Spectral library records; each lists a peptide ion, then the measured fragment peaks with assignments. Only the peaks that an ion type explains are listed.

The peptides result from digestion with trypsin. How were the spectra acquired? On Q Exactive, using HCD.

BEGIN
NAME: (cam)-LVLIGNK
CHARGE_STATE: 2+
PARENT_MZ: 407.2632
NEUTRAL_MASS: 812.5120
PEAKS
72.082 2399 "immonium V"
84.081 1641 "immonium K-NH3"
86.097 6216 "immonium L/I"
87.056 391 "immonium N"
129.102 2102 "y1-H2O"
130.086 725 "y1-NH3"
143.118 10000 "a1"
147.113 1292 "y1"
171.112 329 "b1"
185.164 352 "int(VL-CO)"
199.180 640 "int(LI-CO)"
213.159 288 "int(VL)"
227.176 589 "int(LI)"
242.186 6138 "a2"
244.129 138 "y2-NH3"
261.155 458 "y2"
270.181 1260 "b2"
301.150 138 "y3-NH3"
318.177 2294 "y3"
431.262 1455 "y4"
544.345 3633 "y5"
643.413 857 "y6"
END
Assignment confidence: strong, 85%